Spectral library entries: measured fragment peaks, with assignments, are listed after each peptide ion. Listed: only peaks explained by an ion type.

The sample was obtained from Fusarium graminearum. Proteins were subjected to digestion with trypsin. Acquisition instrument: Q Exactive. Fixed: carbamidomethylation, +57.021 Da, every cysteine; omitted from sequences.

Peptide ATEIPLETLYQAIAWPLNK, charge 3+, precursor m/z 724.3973
155.08	23	b2-H2O
159.09	15	imm(W)
173.09	9	b2
183.15	18	IP-CO internal
197.13	5	TL-H2O internal
211.14	19	IP internal
213.09	4	TE-H2O internal
215.14	6	TL internal
231.10	3	TE internal
243.13	4	EI internal
244.13	5	y2-NH3
258.12	5	AW internal
261.16	23	y2
284.12	54	b3-H2O
292.13	9	YQ internal
302.14	31	b3
325.19	7	PLN internal
326.17	5	TEI-H2O internal
340.19	20	EIP internal
344.18	4	TEI internal
363.17	4	YQA internal
374.24	5	y3
384.23	3	QAIA internal
387.23	8	a4
415.22	9	b4
441.24	12	TEIP internal
453.28	6	y4-H2O
454.27	10	y4-NH3
471.29	100	y4
554.32	10	PLETL internal
625.36	3	b6
640.35	7	y5-NH3
657.37	31	y5
717.38	8	PLETLY internal
728.41	28	y6
837.44	5	b8-H2O
841.50	17	y7
855.45	5	b8
912.53	16	y8
950.52	5	b9-H2O
968.53	3	b9
1023.57	4	y9-NH3
1040.59	6	y9
1203.65	10	y10
1330.69	3	b12
1417.79	3	y12
Match probability: 99%

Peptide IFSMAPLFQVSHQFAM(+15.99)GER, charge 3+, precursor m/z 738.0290
175.12	16	y1
183.15	23	PL-CO internal
191.09	15	SM-CO internal
211.14	31	PL internal
219.08	25	SM internal
233.17	100	a2
235.11	13	FS internal
261.16	46	b2
276.14	11	FQ internal
282.18	9	APL internal
290.12	20	SMA internal
330.18	19	b3-H2O
348.14	15	FSM-H2O internal
348.19	25	b3
358.21	16	PLF internal
361.19	11	y3
366.15	10	FSM internal
437.18	11	FSMA internal
486.27	23	PLFQ internal
515.26	8	y5-CH4SO
579.26	9	y5
585.34	9	PLFQV internal
644.79	7	y11-NH3^2
645.30	7	y11-NH3^2 13C
662.33	15	y6-CH4SO
694.84	16	y12-CH4SO^2
726.32	16	y6
726.84	26	y12^2
790.39	18	y7-CH4SO
799.91	61	y14-CH4SO^2
800.41	78	y14-CH4SO^2 13C
823.40	9	y14-NH3^2
831.91	86	y14^2
854.38	18	y7
867.42	23	y15^2
927.45	24	y8-CH4SO
944.46	18	y17-CH4SO^2
944.96	26	y17-CH4SO^2 13C
976.47	22	y17^2
976.96	32	y17^2 13C
991.44	21	y8
1014.48	58	y9-CH4SO
1078.48	49	y9
1113.55	33	y10-CH4SO
1177.55	21	y10
1241.61	19	y11-CH4SO
1305.60	22	y11
1388.67	20	y12-CH4SO
1452.68	12	y12
1598.82	10	y14-CH4SO
1599.82	14	y14-CH4SO 13C
1662.82	10	y14
Match probability: 99%

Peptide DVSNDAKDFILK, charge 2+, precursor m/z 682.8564
120.08	23	imm(F)
129.10	28	y1-H2O
130.09	23	y1-NH3
147.11	41	y1
187.11	100	a2
200.14	7	AK internal
202.08	6	SN internal
215.10	32	b2
230.08	5	ND internal
235.11	6	DF-CO internal
242.19	5	y2-H2O
260.20	29	y2
263.10	3	DF internal
284.13	4	b3-H2O
302.14	4	b3
317.11	9	SND internal
373.28	4	y3
376.19	6	DFI internal
388.15	4	SNDA internal
475.27	4	y8^2
504.28	5	KDFI internal
520.35	13	y4
531.21	4	b5
532.29	7	y9^2
567.30	3	y10-NH3^2
575.81	34	y10^2
602.25	3	b6
617.37	5	y5-H2O
625.35	4	y11^2
635.38	12	y5
674.35	3	precursor-NH3^2
763.48	9	y6
834.51	14	y7
845.37	11	b8
949.54	12	y8
964.44	4	a9
992.43	12	b9
1046.55	3	y9-NH3
1063.58	8	y9
1105.53	7	b10
1150.62	23	y10
Match probability: 99%

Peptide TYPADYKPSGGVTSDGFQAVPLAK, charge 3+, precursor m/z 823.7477
183.15	5	PL-CO internal
185.13	4	LA internal
211.14	7	PL internal
218.15	15	y2
237.12	87	a2
265.12	11	b2
282.18	10	PLA internal
284.12	25	PAD internal
292.17	3	YK internal
331.24	4	y3
398.20	6	PSGGV internal
404.19	3	GFQA internal
410.28	3	y4-H2O
428.29	100	y4
447.19	17	YPAD internal
527.36	11	y5
575.28	20	PADYK internal
598.39	20	y6
709.43	7	y7-NH3
726.45	14	y7
815.93	3	y17^2
873.53	3	y8
930.54	15	y9
961.51	3	y19^2
1045.57	10	y10
1103.07	12	y22^2
1132.60	11	y11
1233.65	7	y12
1630.85	20	y17
Match probability: 99%